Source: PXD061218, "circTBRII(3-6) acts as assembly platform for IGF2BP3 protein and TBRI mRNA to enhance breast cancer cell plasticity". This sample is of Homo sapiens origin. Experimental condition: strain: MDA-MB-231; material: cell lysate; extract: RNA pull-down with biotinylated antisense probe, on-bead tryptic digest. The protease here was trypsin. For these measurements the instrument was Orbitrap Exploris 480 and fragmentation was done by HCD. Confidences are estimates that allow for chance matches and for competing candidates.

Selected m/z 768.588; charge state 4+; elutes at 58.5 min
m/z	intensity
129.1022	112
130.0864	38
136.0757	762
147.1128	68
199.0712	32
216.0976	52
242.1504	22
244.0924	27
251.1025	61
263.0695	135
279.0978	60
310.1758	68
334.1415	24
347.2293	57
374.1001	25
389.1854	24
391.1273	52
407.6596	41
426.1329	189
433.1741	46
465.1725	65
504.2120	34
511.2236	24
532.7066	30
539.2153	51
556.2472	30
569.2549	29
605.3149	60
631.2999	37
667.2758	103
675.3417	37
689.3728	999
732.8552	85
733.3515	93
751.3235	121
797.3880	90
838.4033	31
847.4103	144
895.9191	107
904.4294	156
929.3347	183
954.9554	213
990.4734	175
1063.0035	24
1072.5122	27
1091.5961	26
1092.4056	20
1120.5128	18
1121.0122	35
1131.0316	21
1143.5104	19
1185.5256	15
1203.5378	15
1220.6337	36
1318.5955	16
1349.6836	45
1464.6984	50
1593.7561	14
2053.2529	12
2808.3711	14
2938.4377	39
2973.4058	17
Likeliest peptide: YDM[Oxidation]LQM[Oxidation]DYATNTQDEEETKKEESLK
Chance of being right: 99%
Modified residues: oxidation on M3 and oxidation on M6 | Formula: C127H199N31O53S2 | Monoisotopic mass: 3070.3271 Da | Share of listed intensity explained: 65% | Backbone bonds with an ion: 16 of 24 | Source protein: Poly [ADP-ribose] polymerase 2 (PARP2, Q9UGN5) | Precursor neutral mass: 3070.323 Da
Identified fragments:
Imm-Y: 136.0757
y16(2+): 954.9554
b3: 426.1329
b7: 929.3347
y17(2+): 990.4734
y15(2+): 904.4294
y14(2+): 847.4103
internal DM[Oxidation]: 263.0695
y1-18: 129.1022
y15-17(2+): 895.9191
b5: 667.2758
y12(2+) M+1: 733.3515
y12(2+): 732.8552
y1: 147.1128
a2: 251.1025
y5: 605.3149
b2: 279.0978
y3: 347.2293
internal QM[Oxidation]D: 391.1273
internal TN: 216.0976
b4: 539.2153
y12: 1464.6984
y11: 1349.6836
y1-17: 130.0864
y11(2+): 675.3417
y10: 1220.6337
y19-17(2+): 1121.0122
internal DM[Oxidation]LQ: 504.2120
y14-18(2+): 838.4033
internal QD: 244.0924
y9: 1091.5961
y18-18(2+): 1063.0035
a4: 511.2236
internal M[Oxidation]LQ: 389.1854
internal LQ: 242.1504
b8: 1092.4056
y19-18(2+): 1120.5128